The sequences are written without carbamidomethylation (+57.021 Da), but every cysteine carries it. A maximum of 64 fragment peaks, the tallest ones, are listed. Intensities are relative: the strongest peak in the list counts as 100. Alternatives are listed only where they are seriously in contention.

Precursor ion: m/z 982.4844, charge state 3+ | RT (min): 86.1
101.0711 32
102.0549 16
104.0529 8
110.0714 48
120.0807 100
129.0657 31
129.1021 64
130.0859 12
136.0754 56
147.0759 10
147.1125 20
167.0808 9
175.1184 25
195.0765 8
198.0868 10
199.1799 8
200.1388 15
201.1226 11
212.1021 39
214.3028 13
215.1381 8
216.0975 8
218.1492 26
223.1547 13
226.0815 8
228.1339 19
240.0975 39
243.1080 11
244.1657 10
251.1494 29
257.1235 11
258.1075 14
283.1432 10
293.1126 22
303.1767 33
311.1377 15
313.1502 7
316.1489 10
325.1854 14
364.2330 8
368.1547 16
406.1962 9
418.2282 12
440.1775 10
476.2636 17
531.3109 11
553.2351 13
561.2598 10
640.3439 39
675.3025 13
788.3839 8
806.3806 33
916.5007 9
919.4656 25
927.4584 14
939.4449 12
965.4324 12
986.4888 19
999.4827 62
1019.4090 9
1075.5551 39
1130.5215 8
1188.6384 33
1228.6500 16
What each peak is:
| m/z | ion |
|---|---|
| 175.12 | y1 +R |
| 476.26 | y4 +GIM |
| 806.38 | y7 +SQD |
| 919.47 | y8 +L |
| 1075.56 | y10 +GV |
| 1188.64 | y11 +L |
| 251.15 | b2 +HL |
| 640.34 | b5 +EFL |
| 223.15 | a2 |
| 198.09 | AGS-H2O internal |
| 216.10 | AGS internal |
| 101.07 | imm(Q) |
| 102.05 | imm(E) |
| 104.05 | imm(M) |
| 110.07 | imm(H) |
| 120.08 | imm(F) |
Proposed peptides:
1. HLEFLPDSFDAGSNQVLGVLSQDGIMR: probable
Modifications: none
Precursor mass error: -2.6 ppm
Bonds covered: 8 of 26
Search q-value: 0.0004
Protein: TBC1 domain family member 31 (Tbc1d31, Q6NXY1)
Location: 263-289
Protein's organism: Mus musculus
Stretches of unproven order: H1-L2, E3-L5, P6-V16, G18-V19, S21-D23, G24-M26

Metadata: The sample derives from Mus musculus. Recorded for this sample: strain: Fh1-/- clone 1 cell line; material: cells; genotype: Fh1 knockout; time: 48 hours culture; extract: RIME immunoprecipitation, on-bead tryptic digest. Proteins were digested with trypsin. The peptide ions were fragmented by HCD; the mass spectrometer was Q Exactive HF.